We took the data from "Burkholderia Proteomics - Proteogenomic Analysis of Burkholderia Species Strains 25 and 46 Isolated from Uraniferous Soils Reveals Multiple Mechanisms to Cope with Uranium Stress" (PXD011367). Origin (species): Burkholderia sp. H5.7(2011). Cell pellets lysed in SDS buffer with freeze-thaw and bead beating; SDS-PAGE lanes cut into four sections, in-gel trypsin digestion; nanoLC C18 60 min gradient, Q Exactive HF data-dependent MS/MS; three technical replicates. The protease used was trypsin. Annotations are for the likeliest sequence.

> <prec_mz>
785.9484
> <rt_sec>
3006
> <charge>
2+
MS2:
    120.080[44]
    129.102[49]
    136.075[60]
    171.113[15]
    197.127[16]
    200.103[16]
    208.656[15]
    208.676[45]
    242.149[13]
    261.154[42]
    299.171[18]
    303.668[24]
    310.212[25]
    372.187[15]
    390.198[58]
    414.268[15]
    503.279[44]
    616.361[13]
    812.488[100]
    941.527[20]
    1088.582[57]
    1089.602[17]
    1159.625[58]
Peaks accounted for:
390.198 y3 +E(cam)GK
503.279 y4 +I
616.361 y5 +L
812.488 y7 +PV
941.527 y8 +E
1088.582 y9 +F
1159.625 y10 +A
171.113 b2 +LG
129.102 y1-H2O
372.187 y3-H2O
197.127 int PV
200.103 int QA
242.149 int IQ
299.171 int GIQ
310.212 int PVL
120.080 Imm-F
Peptide: LGIQAFEPVLIE(cam)GK
Posterior probability: 30%
Not ruled out: LGIQAFEPVLIEGK(cam) (5%)
Observed mass: 1569.882 Da